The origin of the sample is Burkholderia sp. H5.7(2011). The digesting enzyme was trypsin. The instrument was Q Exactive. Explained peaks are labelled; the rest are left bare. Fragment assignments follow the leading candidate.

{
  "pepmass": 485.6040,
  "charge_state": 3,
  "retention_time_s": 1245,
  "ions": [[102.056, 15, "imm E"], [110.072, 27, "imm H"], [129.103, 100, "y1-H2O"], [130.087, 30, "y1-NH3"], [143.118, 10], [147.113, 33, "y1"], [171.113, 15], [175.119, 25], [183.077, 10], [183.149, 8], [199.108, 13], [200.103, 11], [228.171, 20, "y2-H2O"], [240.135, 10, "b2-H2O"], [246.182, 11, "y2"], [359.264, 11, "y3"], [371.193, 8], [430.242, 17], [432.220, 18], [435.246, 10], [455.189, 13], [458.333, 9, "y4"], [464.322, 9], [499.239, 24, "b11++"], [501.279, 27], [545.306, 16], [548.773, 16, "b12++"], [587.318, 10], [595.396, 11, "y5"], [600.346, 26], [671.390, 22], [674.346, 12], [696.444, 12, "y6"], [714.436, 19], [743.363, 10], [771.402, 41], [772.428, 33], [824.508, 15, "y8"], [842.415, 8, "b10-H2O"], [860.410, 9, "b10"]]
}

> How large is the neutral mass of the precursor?
1453.790 Da; that is (m/z − 1.00728) times 3.

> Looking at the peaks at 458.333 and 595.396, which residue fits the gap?
Difference 137.063, in line with histidine (H) (residue mass 137.059).

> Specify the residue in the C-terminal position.
Lysine (K)

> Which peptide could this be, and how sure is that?
KEGAGSTGATHVLVK (prob. 99%)

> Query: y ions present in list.
y1, y2, y3, y4, y5, y6 and y8.

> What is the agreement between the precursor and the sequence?
m/z (calc) = 485.6036; error = +0.9 ppm.

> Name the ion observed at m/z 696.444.
The peak at m/z 696.444 is y6: the last 6 residues (THVLVK), charge 1+.

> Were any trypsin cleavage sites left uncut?
1, C-terminal to K1.